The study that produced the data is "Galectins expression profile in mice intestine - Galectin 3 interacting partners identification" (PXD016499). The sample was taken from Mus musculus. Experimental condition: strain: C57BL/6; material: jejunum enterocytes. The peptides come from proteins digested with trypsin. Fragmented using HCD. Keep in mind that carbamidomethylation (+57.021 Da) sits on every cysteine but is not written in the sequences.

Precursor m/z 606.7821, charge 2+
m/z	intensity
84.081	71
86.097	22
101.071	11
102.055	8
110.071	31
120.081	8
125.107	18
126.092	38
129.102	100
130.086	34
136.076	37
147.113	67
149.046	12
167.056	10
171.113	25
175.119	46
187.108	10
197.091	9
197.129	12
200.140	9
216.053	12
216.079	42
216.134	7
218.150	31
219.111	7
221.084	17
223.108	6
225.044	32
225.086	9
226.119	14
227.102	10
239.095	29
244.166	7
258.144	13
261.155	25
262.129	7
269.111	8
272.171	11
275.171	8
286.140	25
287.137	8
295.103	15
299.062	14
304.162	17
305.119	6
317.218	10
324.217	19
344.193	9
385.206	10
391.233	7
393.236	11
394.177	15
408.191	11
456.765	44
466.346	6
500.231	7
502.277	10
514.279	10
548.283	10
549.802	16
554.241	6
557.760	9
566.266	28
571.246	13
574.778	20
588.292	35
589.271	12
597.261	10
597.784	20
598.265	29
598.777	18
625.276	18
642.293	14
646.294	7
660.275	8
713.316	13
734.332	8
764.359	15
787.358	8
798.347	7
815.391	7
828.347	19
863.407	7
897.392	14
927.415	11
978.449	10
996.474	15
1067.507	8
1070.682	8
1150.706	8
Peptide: (+42.01)-KDVDAAYM(+15.99)NK, 0.90
Molecular formula: C51H81N13O19S | Theoretical neutral mass: 1211.5492 Da | Precursor mass error: +0.3 ppm | Backbone bonds with an ion: 9 of 9 | Neutral mass: 1211.550 Da | Order not shown by the fragments: none
Interpreted peaks: 147.113 (y1), 261.155 (y2), 408.191 (y3), 571.246 (y4), 642.293 (y5), 713.316 (y6), 828.347 (y7), 927.415 (y8), 171.113 (b1), 286.140 (b2), 385.206 (b3), 500.231 (b4), 129.102 (y1-H2O), 130.086 (y1-NH3), 344.193 (y3-CH4SO), 764.359 (y7-CH4SO), 978.449 (y9-CH4SO), 269.111 (b2-NH3), 554.241 (b5-NH3), 625.276 (b6-NH3), 787.358 (b7-H2O), 394.177 (b7-H2O^2+), 258.144 (a2), 574.778 (p-CH4SO^2+), 597.784 (p-H2O^2+), 598.265 (p-NH3^2+), 84.081 (imm(K-NH3)), 136.076 (imm(Y))